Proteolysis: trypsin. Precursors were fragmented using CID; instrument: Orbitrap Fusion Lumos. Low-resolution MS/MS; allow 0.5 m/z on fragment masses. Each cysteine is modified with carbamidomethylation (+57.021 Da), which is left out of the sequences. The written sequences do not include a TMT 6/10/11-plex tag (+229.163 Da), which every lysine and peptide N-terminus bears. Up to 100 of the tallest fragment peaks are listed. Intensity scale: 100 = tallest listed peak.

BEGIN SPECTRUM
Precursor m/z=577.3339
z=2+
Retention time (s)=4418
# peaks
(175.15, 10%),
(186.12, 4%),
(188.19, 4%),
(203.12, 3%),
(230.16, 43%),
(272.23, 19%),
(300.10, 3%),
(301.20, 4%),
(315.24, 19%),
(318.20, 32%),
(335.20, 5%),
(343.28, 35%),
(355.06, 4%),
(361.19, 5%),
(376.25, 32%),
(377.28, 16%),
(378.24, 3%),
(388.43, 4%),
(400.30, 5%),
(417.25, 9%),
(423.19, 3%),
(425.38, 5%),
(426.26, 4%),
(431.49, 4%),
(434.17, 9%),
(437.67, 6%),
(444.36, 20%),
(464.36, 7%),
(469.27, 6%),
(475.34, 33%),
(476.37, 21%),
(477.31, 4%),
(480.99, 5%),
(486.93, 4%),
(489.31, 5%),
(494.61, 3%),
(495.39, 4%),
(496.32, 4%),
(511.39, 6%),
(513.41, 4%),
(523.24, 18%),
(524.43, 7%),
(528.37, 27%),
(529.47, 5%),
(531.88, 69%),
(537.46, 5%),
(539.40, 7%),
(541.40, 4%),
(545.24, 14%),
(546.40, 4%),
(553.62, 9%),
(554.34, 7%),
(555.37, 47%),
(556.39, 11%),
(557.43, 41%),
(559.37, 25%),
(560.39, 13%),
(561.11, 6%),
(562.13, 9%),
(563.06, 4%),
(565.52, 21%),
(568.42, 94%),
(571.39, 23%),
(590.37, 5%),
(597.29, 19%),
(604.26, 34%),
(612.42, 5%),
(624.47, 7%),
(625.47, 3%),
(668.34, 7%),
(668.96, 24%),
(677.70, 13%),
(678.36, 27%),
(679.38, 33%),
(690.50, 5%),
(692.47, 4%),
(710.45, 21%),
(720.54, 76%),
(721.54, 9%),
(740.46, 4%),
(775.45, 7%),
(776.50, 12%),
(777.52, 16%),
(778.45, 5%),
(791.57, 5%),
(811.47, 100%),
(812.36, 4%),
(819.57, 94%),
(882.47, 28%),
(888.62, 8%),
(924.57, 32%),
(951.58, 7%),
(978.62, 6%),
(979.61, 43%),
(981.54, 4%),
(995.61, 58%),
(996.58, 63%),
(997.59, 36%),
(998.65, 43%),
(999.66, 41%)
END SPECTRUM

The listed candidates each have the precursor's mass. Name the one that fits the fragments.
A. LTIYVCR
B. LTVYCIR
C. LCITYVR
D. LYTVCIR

The answer is A. Matched b and y fragment ions: 12 for A, 6 for B, 5 for C and 4 for D.

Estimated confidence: firm, 99%
Peak labels:
y1	175.15
a1	315.24
y2	335.20
b1	343.28
y3-NH3	417.25
y3	434.17
b2	444.36
b3-H2O	539.40
b3	557.43
p-H2O++	568.42
y4	597.29
y5	710.45
b4	720.54
b4 13C	721.54
a5	791.57
y6	811.47
y6 13C	812.36
b5	819.57
a6	951.58
b6	979.61